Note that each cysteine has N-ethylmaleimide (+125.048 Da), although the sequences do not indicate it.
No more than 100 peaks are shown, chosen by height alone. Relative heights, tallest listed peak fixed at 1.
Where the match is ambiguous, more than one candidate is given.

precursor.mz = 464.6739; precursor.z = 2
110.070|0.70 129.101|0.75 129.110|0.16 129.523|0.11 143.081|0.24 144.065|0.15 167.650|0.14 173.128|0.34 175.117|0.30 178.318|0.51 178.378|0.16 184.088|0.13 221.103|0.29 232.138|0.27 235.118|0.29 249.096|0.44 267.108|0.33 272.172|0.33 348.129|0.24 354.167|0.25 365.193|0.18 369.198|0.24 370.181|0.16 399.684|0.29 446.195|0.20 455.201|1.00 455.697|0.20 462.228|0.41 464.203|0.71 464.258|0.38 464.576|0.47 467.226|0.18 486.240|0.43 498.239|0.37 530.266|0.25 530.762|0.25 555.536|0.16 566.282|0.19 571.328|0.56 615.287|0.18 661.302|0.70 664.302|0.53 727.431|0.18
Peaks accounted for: nothing assigned
Call: unassigned
Measured neutral mass: 927.333 Da

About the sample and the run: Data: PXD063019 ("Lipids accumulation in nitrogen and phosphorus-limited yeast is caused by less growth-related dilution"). Species listed for the study: Yarrowia lipolytica and Rhodotorula toruloides. Proteolysis was carried out with trypsin. The spectra were recorded with HCD fragmentation.